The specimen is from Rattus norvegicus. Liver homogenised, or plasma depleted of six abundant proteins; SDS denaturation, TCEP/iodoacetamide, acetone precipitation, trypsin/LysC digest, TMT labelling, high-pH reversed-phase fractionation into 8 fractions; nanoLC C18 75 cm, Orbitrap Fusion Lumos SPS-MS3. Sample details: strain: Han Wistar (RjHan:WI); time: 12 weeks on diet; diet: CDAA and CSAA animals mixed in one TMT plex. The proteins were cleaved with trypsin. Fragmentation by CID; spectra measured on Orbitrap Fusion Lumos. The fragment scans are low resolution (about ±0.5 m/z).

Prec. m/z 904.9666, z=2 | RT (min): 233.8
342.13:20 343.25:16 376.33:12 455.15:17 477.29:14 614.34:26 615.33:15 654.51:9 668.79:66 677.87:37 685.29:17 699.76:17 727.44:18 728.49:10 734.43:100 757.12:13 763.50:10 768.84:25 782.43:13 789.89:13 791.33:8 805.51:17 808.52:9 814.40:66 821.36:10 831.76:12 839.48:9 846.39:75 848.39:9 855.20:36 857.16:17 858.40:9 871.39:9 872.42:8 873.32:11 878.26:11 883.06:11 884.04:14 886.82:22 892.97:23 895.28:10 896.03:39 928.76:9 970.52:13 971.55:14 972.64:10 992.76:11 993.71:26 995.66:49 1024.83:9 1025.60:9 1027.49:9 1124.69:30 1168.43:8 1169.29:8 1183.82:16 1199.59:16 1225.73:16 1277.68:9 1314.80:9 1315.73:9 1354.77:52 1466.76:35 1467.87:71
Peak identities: 342.13 y2, 455.15 y3, 685.29 y5, 814.40 y6, 1027.49 y8, 1466.76 y12, 343.25 b1, 654.51 b4, 782.43 b5, 995.66 b7, 1124.69 b8, 1225.73 b9, 1354.77 b10, 1467.87 b11, 896.03 precursor-H2O^2
Match: (tmt)-LPTLQNVETELC(cam)Y
Confidence: almost certain
Not ruled out: none
Modified residues: a TMT 6/10/11-plex tag on the N-terminus and carbamidomethylation on C12 | Elemental formula: C77[13C]4H130N17[15N]O26S | Theoretical neutral mass: 1807.9229 Da | Matched intensity: 34% | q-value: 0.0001 | Peptide ends: one end was not made by the enzyme | Residues the ladder does not order: P2-L4, N6-V7, C12-Y13